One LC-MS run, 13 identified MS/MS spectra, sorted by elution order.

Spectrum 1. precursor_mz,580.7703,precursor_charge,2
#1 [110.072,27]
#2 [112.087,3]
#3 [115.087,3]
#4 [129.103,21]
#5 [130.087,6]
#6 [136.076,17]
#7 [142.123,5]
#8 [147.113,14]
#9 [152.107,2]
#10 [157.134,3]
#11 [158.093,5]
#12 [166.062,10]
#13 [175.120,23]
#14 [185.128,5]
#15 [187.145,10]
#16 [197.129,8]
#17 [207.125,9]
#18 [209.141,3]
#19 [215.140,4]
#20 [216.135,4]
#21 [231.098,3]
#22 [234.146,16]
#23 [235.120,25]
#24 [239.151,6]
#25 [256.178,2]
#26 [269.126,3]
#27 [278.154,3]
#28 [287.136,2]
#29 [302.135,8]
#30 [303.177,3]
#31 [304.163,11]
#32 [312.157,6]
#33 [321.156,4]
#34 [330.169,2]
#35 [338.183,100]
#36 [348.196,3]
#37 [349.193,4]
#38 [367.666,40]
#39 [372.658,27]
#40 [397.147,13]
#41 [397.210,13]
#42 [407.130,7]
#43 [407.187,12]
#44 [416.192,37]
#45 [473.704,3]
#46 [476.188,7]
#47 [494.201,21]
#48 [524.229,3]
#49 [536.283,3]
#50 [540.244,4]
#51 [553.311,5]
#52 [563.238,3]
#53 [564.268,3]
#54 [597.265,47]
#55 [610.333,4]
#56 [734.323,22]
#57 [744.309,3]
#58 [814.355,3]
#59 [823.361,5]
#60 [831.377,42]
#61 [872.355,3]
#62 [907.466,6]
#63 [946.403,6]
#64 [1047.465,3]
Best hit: LTDPHGSDYR - 99%
Matched intensity: 69%
Annotation:
175.120 → y1
338.183 → y2
540.244 → y4
597.265 → y5
734.323 → y6
367.666 → y6++
831.377 → y7
416.192 → y7++
946.403 → y8
473.704 → y8++
524.229 → y9++
215.140 → b2
330.169 → b3
823.361 → b8
158.093 → y1-NH3
321.156 → y2-NH3
814.355 → y7-NH3
407.187 → y7-H2O++
197.129 → b2-H2O
312.157 → b3-H2O
187.145 → a2
207.125 → internal PH-CO
235.120 → internal PH
397.147 → internal HGSD
494.201 → internal PHGSD
110.072 → imm(H)
112.087 → imm(R-NH3)
136.076 → imm(Y)

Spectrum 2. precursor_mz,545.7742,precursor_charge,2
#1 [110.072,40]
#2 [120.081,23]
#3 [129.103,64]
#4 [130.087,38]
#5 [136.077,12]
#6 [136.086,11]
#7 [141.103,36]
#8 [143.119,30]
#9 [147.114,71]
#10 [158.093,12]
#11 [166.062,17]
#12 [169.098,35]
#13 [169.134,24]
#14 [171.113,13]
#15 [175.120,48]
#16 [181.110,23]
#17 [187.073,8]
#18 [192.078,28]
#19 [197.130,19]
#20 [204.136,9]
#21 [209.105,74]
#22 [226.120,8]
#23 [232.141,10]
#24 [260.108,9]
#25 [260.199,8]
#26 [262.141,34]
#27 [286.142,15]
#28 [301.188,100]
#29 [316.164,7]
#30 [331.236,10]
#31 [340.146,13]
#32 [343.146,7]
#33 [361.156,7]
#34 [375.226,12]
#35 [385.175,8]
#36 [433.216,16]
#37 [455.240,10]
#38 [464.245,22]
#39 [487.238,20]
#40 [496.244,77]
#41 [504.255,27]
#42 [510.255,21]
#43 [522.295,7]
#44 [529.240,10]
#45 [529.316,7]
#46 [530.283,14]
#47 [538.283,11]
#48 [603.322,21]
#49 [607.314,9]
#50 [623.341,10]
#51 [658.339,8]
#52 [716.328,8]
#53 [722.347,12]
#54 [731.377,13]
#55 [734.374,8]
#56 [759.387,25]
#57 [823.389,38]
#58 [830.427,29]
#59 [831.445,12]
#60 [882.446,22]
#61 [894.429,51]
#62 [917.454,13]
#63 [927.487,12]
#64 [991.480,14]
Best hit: AHMQTFIDK - 90%
Matched intensity: 35%
Annotation:
147.114 → y1
262.141 → y2
375.226 → y3
522.295 → y4
623.341 → y5
882.446 → y7
510.255 → y8++
209.105 → b2
340.146 → b3
716.328 → b6
129.103 → y1-H2O
130.087 → y1-NH3
734.374 → y6-NH3
433.216 → y7-NH3++
181.110 → a2
343.146 → internal MQT-H2O
361.156 → internal MQT
110.072 → imm(H)
120.081 → imm(F)
Likely co-fragmented peptide: GIDAQVASGGGR (2+), giving b2 171.113, y1 175.120, y2 232.141, b3 286.142, y6 504.255, y7 603.322, y10 917.454

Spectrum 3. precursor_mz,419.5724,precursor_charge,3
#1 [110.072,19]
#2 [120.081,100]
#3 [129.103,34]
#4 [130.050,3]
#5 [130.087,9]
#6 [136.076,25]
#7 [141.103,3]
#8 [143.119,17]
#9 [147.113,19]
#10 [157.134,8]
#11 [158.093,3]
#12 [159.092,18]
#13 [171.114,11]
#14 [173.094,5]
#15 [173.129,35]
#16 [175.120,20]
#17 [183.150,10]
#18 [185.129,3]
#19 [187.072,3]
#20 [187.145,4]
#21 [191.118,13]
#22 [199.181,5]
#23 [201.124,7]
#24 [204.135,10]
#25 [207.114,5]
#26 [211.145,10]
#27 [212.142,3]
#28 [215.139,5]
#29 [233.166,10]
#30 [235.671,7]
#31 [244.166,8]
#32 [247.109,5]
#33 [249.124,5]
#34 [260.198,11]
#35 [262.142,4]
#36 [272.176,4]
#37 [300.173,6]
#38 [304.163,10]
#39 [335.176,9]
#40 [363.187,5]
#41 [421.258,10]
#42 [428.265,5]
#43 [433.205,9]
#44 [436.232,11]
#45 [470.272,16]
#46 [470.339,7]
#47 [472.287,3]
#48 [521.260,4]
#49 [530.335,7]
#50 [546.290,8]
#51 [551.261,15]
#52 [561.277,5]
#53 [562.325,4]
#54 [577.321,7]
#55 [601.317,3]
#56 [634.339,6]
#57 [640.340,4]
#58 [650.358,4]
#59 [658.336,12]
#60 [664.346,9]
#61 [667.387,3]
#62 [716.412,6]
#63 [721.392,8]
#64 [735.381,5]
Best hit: VRVDMGEPILK - 90%
Matched intensity: 18%
Annotation:
147.113 → y1
260.198 → y2
187.145 → y3++
470.339 → y4
235.671 → y4++
470.272 → b4
601.317 → b5
658.336 → b6
129.103 → y1-H2O
130.087 → y1-NH3

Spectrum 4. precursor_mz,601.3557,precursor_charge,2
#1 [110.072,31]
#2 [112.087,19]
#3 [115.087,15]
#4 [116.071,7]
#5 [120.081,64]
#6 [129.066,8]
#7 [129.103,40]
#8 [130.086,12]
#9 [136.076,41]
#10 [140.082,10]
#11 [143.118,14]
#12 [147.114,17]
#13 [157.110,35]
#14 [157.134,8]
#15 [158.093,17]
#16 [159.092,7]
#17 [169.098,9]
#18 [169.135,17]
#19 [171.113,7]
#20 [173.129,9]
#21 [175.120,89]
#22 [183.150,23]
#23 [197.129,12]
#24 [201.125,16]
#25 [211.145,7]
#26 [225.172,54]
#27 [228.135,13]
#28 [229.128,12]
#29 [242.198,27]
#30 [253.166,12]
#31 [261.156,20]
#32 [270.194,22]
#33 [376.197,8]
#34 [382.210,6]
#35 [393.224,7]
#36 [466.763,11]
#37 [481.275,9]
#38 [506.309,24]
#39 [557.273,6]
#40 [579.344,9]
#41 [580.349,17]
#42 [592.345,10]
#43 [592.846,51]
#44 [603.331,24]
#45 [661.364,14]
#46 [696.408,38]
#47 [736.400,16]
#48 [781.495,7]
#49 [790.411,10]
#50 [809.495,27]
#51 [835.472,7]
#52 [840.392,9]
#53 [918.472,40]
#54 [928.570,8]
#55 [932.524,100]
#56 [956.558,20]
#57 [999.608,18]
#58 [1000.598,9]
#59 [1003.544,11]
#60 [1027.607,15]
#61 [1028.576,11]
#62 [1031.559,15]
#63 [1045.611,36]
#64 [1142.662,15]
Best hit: RIPVTELFAR - 99%
Matched intensity: 61%
Annotation:
175.120 → y1
393.224 → y3
506.309 → y4
736.400 → y6
835.472 → y7
932.524 → y8
466.763 → y8++
1045.611 → y9
270.194 → b2
696.408 → b6
809.495 → b7
956.558 → b8
1027.607 → b9
157.110 → y1-H2O
158.093 → y1-NH3
229.128 → y2-NH3
376.197 → y3-NH3
1028.576 → y9-NH3
253.166 → b2-NH3
242.198 → a2
781.495 → a7
928.570 → a8
999.608 → a9
592.345 → p-H2O++
592.846 → p-NH3++
169.135 → internal PV-CO
173.129 → internal VT-CO
183.150 → internal IP-CO
197.129 → internal PV
201.125 → internal VT
211.145 → internal IP
112.087 → imm(R-NH3)
120.081 → imm(F)

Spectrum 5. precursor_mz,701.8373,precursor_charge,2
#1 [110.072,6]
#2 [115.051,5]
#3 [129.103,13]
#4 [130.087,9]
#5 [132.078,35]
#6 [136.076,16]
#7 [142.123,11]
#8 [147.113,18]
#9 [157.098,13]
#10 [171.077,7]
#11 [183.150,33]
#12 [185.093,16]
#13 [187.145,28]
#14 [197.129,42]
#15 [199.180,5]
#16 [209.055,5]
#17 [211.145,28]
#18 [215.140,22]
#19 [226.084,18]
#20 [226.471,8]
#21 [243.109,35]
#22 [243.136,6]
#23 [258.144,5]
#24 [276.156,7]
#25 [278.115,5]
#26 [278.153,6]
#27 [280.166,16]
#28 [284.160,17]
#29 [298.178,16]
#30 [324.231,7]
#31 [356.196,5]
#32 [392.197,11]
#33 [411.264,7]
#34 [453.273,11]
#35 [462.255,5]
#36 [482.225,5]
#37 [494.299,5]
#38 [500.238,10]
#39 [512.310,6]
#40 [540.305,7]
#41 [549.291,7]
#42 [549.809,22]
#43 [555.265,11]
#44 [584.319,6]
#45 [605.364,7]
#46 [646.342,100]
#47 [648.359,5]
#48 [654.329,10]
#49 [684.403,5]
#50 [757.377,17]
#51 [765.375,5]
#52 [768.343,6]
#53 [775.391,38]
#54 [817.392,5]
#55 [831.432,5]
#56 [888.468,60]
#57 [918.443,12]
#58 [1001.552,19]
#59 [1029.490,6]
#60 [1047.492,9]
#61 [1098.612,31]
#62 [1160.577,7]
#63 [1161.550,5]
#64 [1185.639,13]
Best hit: NQLETYVYNMK - 99%
Matched intensity: 20%
Annotation:
147.113 → y1
278.153 → y2
392.197 → y3
555.265 → y4
654.329 → y5
817.392 → y6
918.443 → y7
1047.492 → y8
1160.577 → y9
243.109 → b2
356.196 → b3
129.103 → y1-H2O
130.087 → y1-NH3
1029.490 → y8-H2O
226.084 → b2-NH3
136.076 → imm(Y)
Likely co-fragmented peptide: ITSPLLEPSSVEK (2+), giving b2 215.140, y2 276.156, y4 462.255, b5 512.310, y5 549.291, y6 646.342, y7 775.391, y8 888.468, y9 1001.552, y10 1098.612, y11 1185.639

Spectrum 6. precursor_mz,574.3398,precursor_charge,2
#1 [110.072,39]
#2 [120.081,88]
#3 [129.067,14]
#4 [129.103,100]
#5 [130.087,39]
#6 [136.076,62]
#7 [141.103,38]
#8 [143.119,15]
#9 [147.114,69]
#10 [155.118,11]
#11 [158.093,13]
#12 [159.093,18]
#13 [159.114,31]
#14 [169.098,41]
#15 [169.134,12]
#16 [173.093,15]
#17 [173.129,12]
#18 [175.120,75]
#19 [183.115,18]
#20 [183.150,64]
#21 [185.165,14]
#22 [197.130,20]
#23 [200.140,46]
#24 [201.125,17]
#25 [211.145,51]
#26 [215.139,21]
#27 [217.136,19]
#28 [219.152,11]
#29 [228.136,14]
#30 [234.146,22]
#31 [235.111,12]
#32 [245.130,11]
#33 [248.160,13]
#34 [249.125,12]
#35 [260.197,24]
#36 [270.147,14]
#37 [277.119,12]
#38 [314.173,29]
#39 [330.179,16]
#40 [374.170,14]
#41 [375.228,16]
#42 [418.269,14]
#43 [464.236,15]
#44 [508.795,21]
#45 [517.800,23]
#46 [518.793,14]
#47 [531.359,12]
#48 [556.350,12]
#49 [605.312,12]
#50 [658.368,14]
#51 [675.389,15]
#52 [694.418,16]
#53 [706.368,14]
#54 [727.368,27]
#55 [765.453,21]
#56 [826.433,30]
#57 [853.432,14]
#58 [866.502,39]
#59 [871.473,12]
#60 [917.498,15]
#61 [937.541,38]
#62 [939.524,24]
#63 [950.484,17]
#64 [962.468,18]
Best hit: LPATAYLALSK - 99%
Matched intensity: 37%
Annotation:
147.114 → y1
234.146 → y2
418.269 → y4
694.418 → y6
765.453 → y7
866.502 → y8
937.541 → y9
517.800 → y10++
211.145 → b2
129.103 → y1-H2O
130.087 → y1-NH3
508.795 → y10-H2O++
183.150 → a2
270.147 → internal PAT
136.076 → imm(Y)

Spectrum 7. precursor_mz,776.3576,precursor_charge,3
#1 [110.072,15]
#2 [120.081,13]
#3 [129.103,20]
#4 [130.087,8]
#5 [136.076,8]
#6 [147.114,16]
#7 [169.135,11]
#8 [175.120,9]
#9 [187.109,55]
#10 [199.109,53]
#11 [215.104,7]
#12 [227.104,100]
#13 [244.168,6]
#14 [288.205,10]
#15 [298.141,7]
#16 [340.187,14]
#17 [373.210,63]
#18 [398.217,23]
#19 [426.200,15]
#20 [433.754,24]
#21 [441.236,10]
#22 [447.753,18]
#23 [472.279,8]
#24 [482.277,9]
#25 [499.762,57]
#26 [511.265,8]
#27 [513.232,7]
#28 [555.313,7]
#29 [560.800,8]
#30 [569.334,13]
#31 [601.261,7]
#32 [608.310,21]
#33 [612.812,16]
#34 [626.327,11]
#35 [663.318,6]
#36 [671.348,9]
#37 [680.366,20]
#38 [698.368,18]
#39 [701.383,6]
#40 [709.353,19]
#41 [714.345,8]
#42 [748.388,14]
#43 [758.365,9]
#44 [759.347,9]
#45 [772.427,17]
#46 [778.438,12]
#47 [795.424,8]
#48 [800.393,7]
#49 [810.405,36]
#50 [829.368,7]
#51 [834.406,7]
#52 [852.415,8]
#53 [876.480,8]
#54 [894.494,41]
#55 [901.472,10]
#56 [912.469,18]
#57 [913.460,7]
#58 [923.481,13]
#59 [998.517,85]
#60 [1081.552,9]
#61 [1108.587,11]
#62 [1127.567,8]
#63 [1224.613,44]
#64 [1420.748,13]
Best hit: AMFHNIDTDNSGTITYEELR - 90%
Matched intensity: 14%
Annotation:
175.120 → y1
288.205 → y2
709.353 → y5
810.405 → y6
923.481 → y7
1081.552 → y9
601.261 → b5
714.345 → b6
829.368 → b7
759.347 → b14++
110.072 → imm(H)
120.081 → imm(F)
136.076 → imm(Y)

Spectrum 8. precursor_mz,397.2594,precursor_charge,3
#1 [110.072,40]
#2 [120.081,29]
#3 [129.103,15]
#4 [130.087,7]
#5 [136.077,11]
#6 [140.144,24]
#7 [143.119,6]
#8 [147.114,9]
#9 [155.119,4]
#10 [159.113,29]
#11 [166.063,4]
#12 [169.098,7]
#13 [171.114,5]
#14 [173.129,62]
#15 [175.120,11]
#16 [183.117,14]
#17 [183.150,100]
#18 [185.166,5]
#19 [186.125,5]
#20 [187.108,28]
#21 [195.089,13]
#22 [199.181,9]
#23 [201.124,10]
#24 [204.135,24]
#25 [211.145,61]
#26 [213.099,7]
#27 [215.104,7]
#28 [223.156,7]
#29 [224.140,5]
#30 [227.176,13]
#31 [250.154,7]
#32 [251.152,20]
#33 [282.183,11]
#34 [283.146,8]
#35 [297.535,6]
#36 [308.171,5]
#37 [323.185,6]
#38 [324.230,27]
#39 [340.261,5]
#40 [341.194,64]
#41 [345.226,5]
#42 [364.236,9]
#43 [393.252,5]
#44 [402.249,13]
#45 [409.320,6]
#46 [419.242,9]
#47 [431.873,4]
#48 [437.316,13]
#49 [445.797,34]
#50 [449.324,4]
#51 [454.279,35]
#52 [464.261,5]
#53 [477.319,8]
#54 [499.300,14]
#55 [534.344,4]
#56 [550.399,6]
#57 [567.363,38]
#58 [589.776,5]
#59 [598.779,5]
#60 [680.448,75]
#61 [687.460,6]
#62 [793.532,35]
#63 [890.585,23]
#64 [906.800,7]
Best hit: VSLPLLILHGK - 99%
Matched intensity: 79%
Annotation:
147.114 → y1
204.135 → y2
341.194 → y3
454.279 → y4
567.363 → y5
680.448 → y6
793.532 → y7
890.585 → y8
445.797 → y8++
297.535 → y8+++
364.236 → y10+++
187.108 → b2
129.103 → y1-H2O
130.087 → y1-NH3
186.125 → y2-H2O
323.185 → y3-H2O
169.098 → b2-H2O
282.183 → b3-H2O
159.113 → a2
173.129 → internal SL-CO
183.150 → internal LP-CO
195.089 → internal HG
199.181 → internal LL-CO
201.124 → internal SL
211.145 → internal LP
223.156 → internal LH-CO
227.176 → internal LL
251.152 → internal LH
308.171 → internal LHG
324.230 → internal LPL
340.261 → internal LLI
437.316 → internal LPLL
477.319 → internal LILH
550.399 → internal PLLIL
687.460 → internal PLLILH
110.072 → imm(H)

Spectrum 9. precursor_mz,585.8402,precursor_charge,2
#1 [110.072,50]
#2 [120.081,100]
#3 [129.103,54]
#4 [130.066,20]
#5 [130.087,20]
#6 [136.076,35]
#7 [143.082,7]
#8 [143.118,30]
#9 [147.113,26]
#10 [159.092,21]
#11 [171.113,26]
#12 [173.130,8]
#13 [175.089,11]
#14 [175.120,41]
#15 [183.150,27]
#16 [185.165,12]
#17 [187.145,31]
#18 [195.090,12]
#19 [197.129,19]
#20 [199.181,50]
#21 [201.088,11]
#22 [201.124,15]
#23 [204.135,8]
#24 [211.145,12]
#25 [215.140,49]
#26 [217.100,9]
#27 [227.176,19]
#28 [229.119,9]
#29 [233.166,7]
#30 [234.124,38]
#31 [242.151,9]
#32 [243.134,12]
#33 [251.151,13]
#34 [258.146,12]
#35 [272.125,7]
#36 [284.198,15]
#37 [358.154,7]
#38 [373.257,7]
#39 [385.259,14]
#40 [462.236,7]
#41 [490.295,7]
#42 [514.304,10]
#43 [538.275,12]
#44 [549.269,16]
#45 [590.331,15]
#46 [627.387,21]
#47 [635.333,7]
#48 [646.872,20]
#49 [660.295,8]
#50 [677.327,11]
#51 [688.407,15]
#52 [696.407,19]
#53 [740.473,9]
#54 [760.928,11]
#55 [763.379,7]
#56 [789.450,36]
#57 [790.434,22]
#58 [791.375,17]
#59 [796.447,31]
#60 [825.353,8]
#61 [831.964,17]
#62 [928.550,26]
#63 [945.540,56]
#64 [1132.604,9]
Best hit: EISTLLEPLR - 90%
Matched intensity: 14%
Annotation:
175.120 → y1
385.259 → y3
514.304 → y4
627.387 → y5
740.473 → y6
928.550 → y8
243.134 → b2
215.140 → a2
Likely co-fragmented peptide: LLGVTSLDVVR (2+), giving b2 227.176, b3 284.198, y3 373.257, y6 688.407, y7 789.450, y9 945.540

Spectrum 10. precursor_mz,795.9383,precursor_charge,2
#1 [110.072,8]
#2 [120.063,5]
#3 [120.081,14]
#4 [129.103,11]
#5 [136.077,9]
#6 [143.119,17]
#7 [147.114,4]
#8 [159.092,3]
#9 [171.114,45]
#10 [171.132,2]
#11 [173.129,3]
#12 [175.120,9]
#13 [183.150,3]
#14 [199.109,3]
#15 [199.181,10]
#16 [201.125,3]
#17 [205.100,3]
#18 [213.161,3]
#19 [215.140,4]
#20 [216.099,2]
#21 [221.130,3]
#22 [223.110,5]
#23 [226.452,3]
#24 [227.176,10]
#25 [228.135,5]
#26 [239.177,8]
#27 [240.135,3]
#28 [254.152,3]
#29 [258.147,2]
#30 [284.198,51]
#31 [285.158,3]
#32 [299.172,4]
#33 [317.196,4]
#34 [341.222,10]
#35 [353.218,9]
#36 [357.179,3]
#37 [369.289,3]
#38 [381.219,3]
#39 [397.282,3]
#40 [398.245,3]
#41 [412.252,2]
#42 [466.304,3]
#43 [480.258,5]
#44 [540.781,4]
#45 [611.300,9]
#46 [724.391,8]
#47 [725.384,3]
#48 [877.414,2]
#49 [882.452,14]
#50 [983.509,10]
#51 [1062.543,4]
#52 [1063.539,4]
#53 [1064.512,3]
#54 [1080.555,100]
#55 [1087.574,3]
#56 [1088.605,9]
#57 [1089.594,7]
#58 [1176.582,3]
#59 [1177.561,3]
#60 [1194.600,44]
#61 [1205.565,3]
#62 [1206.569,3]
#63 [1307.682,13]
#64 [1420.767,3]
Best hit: AVLLNPTSAIMYAAR - 99%
Matched intensity: 73%
Annotation:
175.120 → y1
317.196 → y3
480.258 → y4
611.300 → y5
724.391 → y6
882.452 → y8
983.509 → y9
1080.555 → y10
540.781 → y10++
1194.600 → y11
1307.682 → y12
1420.767 → y13
171.114 → b2
284.198 → b3
397.282 → b4
1062.543 → y10-H2O
1176.582 → y11-H2O
1177.561 → y11-NH3
143.119 → a2
369.289 → a4
199.109 → internal PT
199.181 → internal LL-CO
213.161 → internal VL
227.176 → internal LL
228.135 → internal LN
341.222 → internal LLN
357.179 → internal PTSA
136.077 → imm(Y)
1063.539 → y10-H2O 13C

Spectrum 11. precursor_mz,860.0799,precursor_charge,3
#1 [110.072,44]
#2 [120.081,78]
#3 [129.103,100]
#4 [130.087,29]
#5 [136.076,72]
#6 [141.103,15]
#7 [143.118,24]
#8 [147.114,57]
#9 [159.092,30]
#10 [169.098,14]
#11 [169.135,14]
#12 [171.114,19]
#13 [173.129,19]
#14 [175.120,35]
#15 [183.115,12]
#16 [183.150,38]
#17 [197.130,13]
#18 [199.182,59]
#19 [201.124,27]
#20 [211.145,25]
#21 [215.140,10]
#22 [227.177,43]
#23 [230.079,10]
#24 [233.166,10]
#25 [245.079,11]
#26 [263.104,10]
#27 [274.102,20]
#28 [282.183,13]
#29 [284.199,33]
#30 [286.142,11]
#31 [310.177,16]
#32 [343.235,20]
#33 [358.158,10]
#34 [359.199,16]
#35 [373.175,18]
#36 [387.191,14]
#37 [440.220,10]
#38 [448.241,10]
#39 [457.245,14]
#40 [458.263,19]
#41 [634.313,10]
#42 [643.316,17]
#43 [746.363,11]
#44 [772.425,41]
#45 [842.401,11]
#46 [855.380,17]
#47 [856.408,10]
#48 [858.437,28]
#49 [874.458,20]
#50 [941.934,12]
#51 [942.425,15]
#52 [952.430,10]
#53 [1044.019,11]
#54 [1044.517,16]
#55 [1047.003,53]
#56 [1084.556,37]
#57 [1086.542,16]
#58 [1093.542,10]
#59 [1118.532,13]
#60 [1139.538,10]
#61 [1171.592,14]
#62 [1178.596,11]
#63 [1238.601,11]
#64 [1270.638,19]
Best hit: VTDGLPLAEGLDDGRDVPDADFYK - 90%
Matched intensity: 41%
Annotation:
147.114 → y1
310.177 → y2
457.245 → y3
643.316 → y5
855.380 → y7
941.934 → y17++
1047.003 → y19++
201.124 → b2
373.175 → b4
129.103 → y1-H2O
130.087 → y1-NH3
440.220 → y3-NH3
183.115 → b2-H2O
746.363 → b15-H2O++
173.129 → a2
282.183 → internal PLA
286.142 → internal DGL
387.191 → internal TDGL
120.081 → imm(F)
136.076 → imm(Y)

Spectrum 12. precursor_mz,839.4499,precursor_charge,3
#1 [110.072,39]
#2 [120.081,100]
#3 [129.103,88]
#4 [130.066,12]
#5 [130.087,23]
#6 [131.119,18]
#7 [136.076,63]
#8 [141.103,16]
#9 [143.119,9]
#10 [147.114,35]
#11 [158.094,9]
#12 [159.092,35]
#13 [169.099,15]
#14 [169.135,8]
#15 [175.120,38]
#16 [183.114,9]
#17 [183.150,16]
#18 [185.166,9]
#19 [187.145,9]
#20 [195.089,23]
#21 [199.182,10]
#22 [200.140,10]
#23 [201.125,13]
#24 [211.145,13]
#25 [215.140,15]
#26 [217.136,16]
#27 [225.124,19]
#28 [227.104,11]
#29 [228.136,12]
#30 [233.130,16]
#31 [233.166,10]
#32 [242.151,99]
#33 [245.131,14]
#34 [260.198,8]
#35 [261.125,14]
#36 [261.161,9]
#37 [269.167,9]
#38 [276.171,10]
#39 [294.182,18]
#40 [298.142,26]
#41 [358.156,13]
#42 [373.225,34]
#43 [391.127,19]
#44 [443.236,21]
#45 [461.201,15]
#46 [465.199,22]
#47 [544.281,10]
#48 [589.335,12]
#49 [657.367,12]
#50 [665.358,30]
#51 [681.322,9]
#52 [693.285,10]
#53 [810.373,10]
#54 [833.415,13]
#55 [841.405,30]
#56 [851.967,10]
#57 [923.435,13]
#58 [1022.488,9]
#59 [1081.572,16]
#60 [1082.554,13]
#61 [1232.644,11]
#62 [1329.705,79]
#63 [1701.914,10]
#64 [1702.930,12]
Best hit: IQLPAEYPFKPPSFMLLTPNGR - 90%
Matched intensity: 44%
Annotation:
175.120 → y1
443.236 → y4
544.281 → y5
657.367 → y6
1232.644 → y11
1329.705 → y12
665.358 → y12++
1701.914 → y15
1081.572 → y19++
242.151 → b2
158.094 → y1-NH3
225.124 → b2-NH3
298.142 → internal PAE
373.225 → internal PFK
461.201 → internal PAEY
120.081 → imm(F)
136.076 → imm(Y)
1702.930 → y15 13C

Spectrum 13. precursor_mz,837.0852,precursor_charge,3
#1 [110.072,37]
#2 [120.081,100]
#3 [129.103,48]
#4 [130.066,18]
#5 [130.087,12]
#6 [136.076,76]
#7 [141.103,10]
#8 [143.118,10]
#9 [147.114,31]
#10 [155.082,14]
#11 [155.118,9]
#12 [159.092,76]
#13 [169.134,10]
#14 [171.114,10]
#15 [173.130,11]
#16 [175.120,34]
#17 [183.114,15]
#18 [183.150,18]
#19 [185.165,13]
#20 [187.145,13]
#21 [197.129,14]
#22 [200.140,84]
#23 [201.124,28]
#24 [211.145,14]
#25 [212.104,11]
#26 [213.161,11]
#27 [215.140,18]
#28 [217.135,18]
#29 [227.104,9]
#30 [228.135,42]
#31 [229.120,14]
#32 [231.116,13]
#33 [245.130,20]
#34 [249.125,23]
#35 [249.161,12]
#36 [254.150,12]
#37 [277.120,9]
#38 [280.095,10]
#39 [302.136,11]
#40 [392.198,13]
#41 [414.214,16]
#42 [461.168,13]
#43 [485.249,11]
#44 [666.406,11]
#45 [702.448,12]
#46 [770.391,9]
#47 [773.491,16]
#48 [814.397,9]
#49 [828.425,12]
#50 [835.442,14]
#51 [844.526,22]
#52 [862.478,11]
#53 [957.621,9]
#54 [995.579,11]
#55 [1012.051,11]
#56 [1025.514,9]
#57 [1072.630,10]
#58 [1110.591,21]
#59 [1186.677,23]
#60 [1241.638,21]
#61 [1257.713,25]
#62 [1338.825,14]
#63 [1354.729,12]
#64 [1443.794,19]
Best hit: EFSDVYIATELMDTDLHQIIR - 90%
Matched intensity: 30%
Annotation:
175.120 → y1
666.406 → y5
995.579 → y8
1110.591 → y9
1241.638 → y10
1354.729 → y11
828.425 → y14++
277.120 → b2
461.168 → b4-H2O
249.125 → a2
302.136 → internal SDV
110.072 → imm(H)
120.081 → imm(F)
136.076 → imm(Y)

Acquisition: Protease for the digest: trypsin. The data were collected using HCD fragmentation.